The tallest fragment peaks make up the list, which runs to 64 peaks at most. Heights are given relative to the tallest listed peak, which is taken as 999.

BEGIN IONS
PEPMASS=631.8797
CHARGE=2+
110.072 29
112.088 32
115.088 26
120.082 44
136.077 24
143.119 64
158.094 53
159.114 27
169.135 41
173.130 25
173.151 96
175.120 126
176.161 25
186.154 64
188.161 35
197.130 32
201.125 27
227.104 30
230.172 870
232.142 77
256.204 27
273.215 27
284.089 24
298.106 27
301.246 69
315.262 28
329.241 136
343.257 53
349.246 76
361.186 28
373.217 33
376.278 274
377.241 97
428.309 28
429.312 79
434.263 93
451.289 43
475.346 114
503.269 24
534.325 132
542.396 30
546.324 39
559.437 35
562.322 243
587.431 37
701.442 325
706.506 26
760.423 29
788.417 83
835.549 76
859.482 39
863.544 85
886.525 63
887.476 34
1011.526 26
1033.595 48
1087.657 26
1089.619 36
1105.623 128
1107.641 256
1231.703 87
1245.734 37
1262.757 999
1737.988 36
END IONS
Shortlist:
1) [TMT6plex]-FGQPEVK[TMT6plex] - 95%
Molecular formula: C53[13C]8H97N11[15N]2O15
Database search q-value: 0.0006
Protein: enoyl-CoA hydratase (H16_A3307, Q0K6J5)
Protein positions: 128-134
Taxon: Cupriavidus necator
Order taken from the database: P4-E5
Ions assigned: 376.278 = y1; 475.346 = y2; 701.442 = y4; 886.525 = y6; 377.241 = b1; 434.263 = b2; 562.322 = b3; 788.417 = b5; 349.246 = a1; 534.325 = a3; 760.423 = a5; 1262.757 = parent; 120.082 = imm F; 230.172 = intact tag

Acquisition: Taxon: Cupriavidus necator H16. Protease used: trypsin. The experiment used Q Exactive as its mass spectrometer. Charge deconvolution was applied to those fragments whose charge was readable.